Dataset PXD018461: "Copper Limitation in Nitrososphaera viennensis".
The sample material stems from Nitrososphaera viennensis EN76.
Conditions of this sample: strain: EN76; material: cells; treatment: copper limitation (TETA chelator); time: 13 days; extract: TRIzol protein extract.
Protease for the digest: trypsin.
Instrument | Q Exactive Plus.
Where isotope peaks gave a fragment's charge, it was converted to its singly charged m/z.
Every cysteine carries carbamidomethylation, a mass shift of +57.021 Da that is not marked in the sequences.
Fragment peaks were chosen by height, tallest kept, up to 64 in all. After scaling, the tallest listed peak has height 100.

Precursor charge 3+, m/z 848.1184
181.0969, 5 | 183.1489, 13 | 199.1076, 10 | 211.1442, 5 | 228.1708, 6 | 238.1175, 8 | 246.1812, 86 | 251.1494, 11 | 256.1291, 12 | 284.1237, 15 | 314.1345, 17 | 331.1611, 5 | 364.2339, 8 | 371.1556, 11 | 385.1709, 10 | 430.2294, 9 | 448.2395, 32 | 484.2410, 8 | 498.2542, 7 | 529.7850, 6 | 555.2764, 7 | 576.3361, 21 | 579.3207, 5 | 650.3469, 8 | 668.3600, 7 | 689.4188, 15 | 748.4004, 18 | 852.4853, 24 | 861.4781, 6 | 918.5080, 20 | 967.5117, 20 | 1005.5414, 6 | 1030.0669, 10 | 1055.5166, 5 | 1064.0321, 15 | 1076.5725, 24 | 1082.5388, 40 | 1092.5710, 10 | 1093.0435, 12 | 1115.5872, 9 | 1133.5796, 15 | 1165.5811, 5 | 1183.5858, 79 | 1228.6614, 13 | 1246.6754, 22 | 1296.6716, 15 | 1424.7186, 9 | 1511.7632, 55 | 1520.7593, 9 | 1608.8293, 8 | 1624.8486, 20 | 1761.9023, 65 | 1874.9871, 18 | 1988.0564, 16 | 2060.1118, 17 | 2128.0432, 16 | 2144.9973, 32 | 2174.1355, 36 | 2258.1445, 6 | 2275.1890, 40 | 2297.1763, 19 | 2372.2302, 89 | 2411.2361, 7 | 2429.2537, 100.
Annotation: PT-H2O internal at 181.0969, PT internal at 199.1076, y2-H2O at 228.1708, GPT-H2O internal at 238.1175, y2 at 246.1812, LH internal at 251.1494, GPT internal at 256.1291, PTD internal at 314.1345, KSD internal at 331.1611, LLH internal at 364.2339, GPTD internal at 371.1556, PTDA internal at 385.1709, y4-H2O at 430.2294, y4 at 448.2395, b5 at 484.2410, PTDAL internal at 498.2542, b6 at 555.2764, y5 at 576.3361, b7-H2O at 650.3469, b7 at 668.3600, y6 at 689.4188, y7 at 852.4853, b9 at 918.5080, y8 at 967.5117, y18^2 at 1030.0669, y9 at 1082.5388, y10-H2O at 1165.5811, y10 at 1183.5858, b12-H2O at 1228.6614, b12 at 1246.6754, y11 at 1296.6716, y12 at 1424.7186, y13 at 1511.7632, y14 at 1624.8486, y15 at 1761.9023, y16 at 1874.9871, y17 at 1988.0564, y19 at 2174.1355, y20-NH3 at 2258.1445, y20 at 2275.1890, b21 at 2297.1763, y21 at 2372.2302, y22-H2O at 2411.2361, y22 at 2429.2537
Assignment: IGPTDALLHLSQITDDYLKSDVK
How sure: 99%
Other possibilities: none
Formula: C113H184N28O38
Precursor mass error: +0.3 ppm
Backbone bonds with an ion: 20 of 22
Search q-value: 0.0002
Source protein: DNA-directed RNA polymerase subunit Rpo7 (rpoE', A0A060HG43)
Location: 107-129
Precursor neutral mass: 2541.333 Da